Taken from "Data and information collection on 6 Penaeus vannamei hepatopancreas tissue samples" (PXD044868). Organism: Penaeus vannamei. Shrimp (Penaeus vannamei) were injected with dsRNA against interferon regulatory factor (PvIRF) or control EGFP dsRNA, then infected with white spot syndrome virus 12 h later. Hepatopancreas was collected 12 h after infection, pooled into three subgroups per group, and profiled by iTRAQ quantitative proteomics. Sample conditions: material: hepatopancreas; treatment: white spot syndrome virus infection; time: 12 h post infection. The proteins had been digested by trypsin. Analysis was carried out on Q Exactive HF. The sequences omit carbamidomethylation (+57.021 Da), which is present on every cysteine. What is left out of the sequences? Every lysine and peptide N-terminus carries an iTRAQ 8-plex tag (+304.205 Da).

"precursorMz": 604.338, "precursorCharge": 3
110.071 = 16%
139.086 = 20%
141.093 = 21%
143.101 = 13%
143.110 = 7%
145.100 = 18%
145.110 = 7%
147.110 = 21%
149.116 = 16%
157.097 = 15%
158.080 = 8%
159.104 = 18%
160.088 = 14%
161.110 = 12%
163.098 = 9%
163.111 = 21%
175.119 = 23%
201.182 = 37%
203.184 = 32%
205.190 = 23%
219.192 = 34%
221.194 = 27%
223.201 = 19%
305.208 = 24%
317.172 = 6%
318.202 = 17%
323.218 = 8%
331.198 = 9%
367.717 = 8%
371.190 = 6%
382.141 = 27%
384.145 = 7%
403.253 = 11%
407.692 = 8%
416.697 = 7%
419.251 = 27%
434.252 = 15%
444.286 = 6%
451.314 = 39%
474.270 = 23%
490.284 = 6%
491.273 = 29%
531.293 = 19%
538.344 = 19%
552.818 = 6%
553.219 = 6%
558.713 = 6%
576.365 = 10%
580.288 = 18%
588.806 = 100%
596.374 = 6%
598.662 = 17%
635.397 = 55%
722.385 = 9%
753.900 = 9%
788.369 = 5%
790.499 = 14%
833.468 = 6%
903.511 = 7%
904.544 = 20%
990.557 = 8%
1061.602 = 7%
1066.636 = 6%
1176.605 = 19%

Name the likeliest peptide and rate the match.
RLCVNNDPSK
Conf.: 0.99

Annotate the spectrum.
{"y3^2": 318.202, "b3^2": 367.717, "y1": 451.314, "b5^2": 474.270, "b6^2": 531.293, "y2": 538.344, "b7-NH3^2": 580.288, "b7^2": 588.806, "prec-NH3^3": 598.662, "y3": 635.397, "b7": 1176.605}

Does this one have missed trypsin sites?
Total missed: 1 (after R1).

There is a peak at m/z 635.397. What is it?
At m/z 635.397 the ion is y3, which denotes the last 3 residues (PSK), charge 1+.

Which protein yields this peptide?
Chitin-binding type-4 domain-containing protein (C7M84_002280, A0A3R7PPZ3), residues 85 to 94.